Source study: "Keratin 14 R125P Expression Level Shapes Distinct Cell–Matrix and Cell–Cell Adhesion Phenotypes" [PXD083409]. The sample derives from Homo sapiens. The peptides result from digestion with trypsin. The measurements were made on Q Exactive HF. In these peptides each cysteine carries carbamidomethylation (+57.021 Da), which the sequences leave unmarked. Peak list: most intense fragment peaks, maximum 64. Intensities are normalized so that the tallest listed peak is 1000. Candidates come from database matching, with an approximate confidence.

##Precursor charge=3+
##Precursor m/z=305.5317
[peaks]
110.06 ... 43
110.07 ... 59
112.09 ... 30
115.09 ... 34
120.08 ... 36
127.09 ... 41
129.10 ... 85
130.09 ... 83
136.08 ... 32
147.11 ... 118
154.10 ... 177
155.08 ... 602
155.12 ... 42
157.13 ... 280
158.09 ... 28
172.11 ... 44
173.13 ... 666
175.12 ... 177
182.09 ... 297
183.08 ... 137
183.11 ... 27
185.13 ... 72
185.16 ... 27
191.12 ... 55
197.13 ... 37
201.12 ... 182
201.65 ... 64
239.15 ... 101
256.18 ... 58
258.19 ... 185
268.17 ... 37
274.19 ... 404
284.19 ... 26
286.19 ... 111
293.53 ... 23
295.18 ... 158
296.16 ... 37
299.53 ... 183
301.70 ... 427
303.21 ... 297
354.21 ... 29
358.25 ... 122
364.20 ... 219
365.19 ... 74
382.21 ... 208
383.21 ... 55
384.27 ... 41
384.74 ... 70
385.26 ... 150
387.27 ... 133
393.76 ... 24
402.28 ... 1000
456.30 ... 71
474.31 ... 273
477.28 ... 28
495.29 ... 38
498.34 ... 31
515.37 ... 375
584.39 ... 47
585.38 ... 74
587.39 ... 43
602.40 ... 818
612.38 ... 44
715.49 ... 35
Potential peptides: {"QALSLVRK": "99%"}
Monoisotopic mass: 913.5709 Da
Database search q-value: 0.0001
Precursor neutral mass: 913.573 Da
Peak annotations: y1 (147.11), y2 (303.21), y3 (402.28), y3++ (201.65), y4 (515.37), y4++ (258.19), y5 (602.40), y5++ (301.70), y6 (715.49), y6++ (358.25), y7++ (393.76), b7++ (384.74), y1-H2O (129.10), y1-NH3 (130.09), y2-NH3 (286.19), y3-H2O (384.27), y3-NH3 (385.26), y4-NH3 (498.34), y5-H2O (584.39), y5-NH3 (585.38), b2-H2O (182.09), b2-NH3 (183.08), b3-H2O (295.18), b3-NH3 (296.16), b4-H2O (382.21), b5-H2O (495.29), a2 (172.11), precursor-H2O+++ (299.53), int. AL-CO (157.13), int. LS-CO (173.13), int. AL (185.13), int. LS (201.12), int. VR (256.18), int. SLVR (456.30), imm. R-NH3 (112.09)